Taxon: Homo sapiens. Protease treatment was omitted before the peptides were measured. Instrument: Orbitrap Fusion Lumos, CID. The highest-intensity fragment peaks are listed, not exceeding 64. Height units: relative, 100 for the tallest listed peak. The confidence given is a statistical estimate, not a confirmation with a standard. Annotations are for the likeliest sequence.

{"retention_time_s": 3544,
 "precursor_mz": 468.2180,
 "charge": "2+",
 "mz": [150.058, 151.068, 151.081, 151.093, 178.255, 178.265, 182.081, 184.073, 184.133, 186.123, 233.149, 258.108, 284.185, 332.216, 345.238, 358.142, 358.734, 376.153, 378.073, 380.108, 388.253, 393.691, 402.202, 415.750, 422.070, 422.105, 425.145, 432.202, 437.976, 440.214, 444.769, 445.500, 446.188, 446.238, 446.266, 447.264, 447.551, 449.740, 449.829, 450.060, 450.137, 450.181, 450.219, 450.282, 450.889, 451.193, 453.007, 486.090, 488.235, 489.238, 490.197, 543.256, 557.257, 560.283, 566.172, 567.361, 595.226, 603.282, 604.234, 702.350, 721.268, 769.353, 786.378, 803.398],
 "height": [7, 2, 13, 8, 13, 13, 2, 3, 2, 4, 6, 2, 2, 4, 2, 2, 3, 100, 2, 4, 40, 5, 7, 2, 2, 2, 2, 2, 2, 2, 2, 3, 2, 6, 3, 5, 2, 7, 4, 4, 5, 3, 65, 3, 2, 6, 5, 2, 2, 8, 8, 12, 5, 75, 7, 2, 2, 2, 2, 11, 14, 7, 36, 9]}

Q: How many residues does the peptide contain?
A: 8 amino acid residues.

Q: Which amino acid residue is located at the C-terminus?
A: M (methionine).

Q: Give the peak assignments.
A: y1 +M 150.06 | y3 +PE 376.15 | y4 +N 490.20 | y5 +N 604.23 | b4 446.24 | b5 +N 560.28 | b7 +PE 786.38 | y3-H2O 358.14 | b5-NH3 543.26 | b7-NH3 769.35

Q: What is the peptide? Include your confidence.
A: FALNNPEM
Confidence in the match: fairly high